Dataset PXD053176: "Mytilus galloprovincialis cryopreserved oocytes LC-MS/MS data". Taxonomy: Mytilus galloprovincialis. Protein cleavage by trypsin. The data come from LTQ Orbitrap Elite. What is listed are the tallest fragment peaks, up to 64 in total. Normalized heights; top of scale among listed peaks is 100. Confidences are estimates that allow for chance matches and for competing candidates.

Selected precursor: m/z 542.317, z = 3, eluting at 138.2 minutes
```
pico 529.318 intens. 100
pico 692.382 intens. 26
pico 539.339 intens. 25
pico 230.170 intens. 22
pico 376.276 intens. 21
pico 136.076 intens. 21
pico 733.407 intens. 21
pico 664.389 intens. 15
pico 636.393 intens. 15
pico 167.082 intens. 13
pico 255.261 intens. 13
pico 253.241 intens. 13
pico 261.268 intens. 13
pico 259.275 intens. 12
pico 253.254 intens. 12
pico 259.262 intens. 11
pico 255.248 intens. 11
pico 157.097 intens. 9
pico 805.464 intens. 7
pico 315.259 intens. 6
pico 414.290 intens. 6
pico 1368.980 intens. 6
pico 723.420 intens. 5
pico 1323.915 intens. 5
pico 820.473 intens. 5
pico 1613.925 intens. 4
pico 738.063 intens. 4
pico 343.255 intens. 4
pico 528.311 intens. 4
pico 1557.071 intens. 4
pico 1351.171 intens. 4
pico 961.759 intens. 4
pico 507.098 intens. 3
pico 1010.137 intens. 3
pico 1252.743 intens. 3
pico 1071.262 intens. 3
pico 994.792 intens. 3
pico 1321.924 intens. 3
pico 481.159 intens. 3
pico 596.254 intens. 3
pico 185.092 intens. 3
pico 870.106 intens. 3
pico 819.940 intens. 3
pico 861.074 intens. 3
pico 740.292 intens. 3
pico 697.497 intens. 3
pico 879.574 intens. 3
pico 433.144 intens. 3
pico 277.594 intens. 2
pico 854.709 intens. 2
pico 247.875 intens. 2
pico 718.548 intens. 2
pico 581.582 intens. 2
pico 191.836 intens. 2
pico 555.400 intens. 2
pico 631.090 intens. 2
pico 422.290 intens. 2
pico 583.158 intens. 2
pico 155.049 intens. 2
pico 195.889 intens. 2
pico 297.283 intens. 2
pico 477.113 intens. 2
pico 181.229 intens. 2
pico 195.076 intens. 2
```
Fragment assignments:
376.276 → y1
539.339 → y2
636.393 → y3
723.420 → y4
820.473 → y5
343.255 → b1
414.290 → b2
529.318 → b3
692.382 → b4
805.464 → b5
315.259 → a1
664.389 → a4
157.097 → int PS-28
167.082 → int PS-18
185.092 → int PS
136.076 → immonium Y
230.170 → whole tag
Candidates:
- (tmt)-LADYIPSPYK(tmt) [0.99]
Chemical formula: C72[13C]8H123N13[15N]2O20
Calculated monoisotopic mass: 1623.9278 Da
Intensity explained: 58%
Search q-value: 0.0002
Source protein: Cytochrome c domain-containing protein (MGAL_10B032377, A0A8B6FTB7)
Residues: 151-160